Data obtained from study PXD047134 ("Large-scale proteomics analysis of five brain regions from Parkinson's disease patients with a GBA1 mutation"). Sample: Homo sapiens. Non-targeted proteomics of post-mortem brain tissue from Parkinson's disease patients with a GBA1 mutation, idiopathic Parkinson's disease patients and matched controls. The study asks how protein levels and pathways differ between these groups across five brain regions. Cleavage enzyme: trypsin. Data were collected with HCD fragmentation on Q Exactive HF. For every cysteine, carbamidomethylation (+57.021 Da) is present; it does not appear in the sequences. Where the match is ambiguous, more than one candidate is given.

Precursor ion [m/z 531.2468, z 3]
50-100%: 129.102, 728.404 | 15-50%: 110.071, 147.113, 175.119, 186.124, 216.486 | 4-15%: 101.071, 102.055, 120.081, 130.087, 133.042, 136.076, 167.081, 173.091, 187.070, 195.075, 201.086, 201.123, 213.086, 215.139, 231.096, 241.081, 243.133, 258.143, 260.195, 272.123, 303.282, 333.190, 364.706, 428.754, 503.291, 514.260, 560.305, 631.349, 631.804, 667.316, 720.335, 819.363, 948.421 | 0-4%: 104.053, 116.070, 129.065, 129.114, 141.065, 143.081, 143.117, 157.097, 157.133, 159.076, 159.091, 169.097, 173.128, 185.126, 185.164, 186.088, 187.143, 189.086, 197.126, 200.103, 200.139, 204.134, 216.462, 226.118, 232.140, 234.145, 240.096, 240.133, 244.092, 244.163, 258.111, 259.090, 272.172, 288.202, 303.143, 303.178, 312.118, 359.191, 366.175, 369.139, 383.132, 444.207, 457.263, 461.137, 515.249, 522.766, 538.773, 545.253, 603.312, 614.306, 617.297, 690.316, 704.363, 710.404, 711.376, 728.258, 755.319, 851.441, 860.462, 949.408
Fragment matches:
ion	m/z
Imm-Q	101.071
a1	102.055
y1-H2O	129.102
y1-NH3	130.087
Imm-C(cam)	133.042
y1	147.113
a2	231.096
b2-H2O	241.081
b2	259.090
y2	260.195
b3-H2O	312.118
b4-H2O	369.139
y4	503.291
y9²⁺	538.773
y5	560.305
y11²⁺	631.804
y12²⁺	667.316
y6	720.335
b7-H2O	755.319
Candidate: EEAGEKEVCGDQIK
Assignment confidence: confident, 99%
Chemical formula: C64H106N18O27S
Theoretical neutral mass: 1590.7196 Da
Bonds covered: 8 of 13
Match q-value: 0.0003
Source protein: Isoform 3 of Seipin (BSCL2, Q96G97-4)
Precursor neutral mass: 1590.719 Da
Order taken from the database: G4-E5, K6-V8, D11-Q12